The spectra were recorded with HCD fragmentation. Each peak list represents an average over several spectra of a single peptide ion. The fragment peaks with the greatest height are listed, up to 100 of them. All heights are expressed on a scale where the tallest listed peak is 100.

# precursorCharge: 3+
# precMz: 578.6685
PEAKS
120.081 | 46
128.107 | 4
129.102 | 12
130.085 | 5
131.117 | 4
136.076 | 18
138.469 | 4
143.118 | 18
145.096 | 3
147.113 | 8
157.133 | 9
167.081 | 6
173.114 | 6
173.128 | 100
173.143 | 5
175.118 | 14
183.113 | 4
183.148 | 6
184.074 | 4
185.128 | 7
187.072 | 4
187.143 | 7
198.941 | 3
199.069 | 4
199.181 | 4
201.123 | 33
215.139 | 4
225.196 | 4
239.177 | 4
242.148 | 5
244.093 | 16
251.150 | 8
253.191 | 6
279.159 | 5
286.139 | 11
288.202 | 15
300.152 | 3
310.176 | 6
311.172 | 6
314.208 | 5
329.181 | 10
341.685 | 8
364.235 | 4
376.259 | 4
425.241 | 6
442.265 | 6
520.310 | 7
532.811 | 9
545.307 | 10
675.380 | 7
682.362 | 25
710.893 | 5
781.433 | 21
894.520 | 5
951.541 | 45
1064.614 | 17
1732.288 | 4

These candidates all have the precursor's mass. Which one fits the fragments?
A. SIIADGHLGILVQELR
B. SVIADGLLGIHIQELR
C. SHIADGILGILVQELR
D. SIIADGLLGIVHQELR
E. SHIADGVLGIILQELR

D, that is, SIIADGLLGIVHQELR.

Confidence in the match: 99%
Assigned peaks: internal IA-CO at 157.133, a2 at 173.128, y1 at 175.118, b2-H2O at 183.113, internal IA at 185.128, internal AD at 187.072, b2 at 201.123, internal ADG at 244.093, internal DGL at 286.139, y2 at 288.202, internal IAD at 300.152, b3 at 314.208, y5^2+ at 341.685, y9^2+ at 532.811, y4 at 545.307, y12^2+ at 675.380, y5 at 682.362, y13^2+ at 710.893, y6 at 781.433, y7 at 894.520, y8 at 951.541, y9 at 1064.614